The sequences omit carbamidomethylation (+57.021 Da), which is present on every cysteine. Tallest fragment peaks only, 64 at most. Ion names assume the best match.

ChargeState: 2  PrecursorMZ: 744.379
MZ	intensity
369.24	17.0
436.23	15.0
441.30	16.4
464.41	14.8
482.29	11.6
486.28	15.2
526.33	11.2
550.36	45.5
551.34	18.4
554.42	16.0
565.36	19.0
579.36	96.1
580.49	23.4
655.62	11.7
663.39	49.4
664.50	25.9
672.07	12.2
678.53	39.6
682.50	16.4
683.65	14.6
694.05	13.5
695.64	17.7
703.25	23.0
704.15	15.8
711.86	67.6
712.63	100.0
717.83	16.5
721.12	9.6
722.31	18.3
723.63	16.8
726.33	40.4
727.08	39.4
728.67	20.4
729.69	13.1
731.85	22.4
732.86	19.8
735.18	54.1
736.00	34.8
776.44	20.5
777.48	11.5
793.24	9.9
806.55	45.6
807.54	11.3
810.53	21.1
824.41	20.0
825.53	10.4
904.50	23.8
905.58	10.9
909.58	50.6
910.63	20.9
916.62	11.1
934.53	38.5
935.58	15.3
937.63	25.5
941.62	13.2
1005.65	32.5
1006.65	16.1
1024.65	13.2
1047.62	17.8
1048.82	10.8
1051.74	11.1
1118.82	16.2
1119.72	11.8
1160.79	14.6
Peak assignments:
436.23  y3
550.36  y4
663.39  y5
776.44  y6
369.24  b4
482.29  b5
712.63  b7
464.41  b5-H2O
565.36  b6-H2O
735.18  precursor-H2O(2+)
551.34  y4+i
664.50  y5+i
777.48  y6+i
Candidate: PGVDLTELLNNM[Oxidation]R
Conf.: 99%
Close rivals: none found
Share of listed intensity explained: 26%
Backbone bonds with an ion: 6 of 12
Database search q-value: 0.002
Observed mass: 1486.743 Da
Cleavage: one end was not made by the enzyme
Order not shown by the fragments: P1-D4, T6-E7, N11-R13

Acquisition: Sample origin: Canis lupus familiaris. Recorded for this sample: treatment: GST-galectin 8 pull-down; extract: apical biotinylation and two-step affinity purification. Cleavage enzyme: trypsin. The fragmentation method was CID, and the measurements were made on LTQ Orbitrap Elite. Fragments were measured at unit resolution, so match them within 0.5 m/z.